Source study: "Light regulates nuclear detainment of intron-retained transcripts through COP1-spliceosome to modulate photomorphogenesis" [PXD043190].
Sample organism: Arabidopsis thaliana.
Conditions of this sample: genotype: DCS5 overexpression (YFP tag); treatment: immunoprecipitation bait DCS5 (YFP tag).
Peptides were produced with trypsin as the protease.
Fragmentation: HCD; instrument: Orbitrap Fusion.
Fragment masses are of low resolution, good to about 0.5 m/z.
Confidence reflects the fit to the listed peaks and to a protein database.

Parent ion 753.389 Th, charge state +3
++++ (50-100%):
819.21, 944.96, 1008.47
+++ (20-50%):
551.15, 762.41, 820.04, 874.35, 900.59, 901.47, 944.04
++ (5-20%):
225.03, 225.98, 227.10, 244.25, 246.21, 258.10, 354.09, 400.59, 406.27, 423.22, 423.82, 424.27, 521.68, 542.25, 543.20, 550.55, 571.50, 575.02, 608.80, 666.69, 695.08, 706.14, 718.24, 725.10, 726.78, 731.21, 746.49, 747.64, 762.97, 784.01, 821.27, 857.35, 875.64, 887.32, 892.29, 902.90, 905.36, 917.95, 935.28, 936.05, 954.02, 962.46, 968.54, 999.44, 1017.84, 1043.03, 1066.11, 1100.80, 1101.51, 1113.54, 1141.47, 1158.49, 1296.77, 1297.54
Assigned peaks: 244.25 = b2, 551.15 = y10^2, 746.49 = y7, 762.41 = y14^2, 819.21 = y15^2, 857.35 = b15^2 or y8-17, 874.35 = y8, 900.59 = y16^2, 944.04 = y17^2, 962.46 = b8, 999.44 = y18-18^2 or y18-17^2, 1008.47 = y18^2, 1100.80 = y10, 1158.49 = b10, 1296.77 = y12
Possible peptides: {"ENQSYLARPVPEQNSSLGLR": 0.99}
Mods: none | Formula: C96H156N30O33 | Theoretical neutral mass: 2257.1451 Da | Share of listed intensity explained: 41% | Backbone bonds with an ion: 9 of 19 | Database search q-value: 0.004 | Protein match: Monosaccharide-sensing protein 1 (MSSP1, Q96290) | Observed mass: 2257.145 Da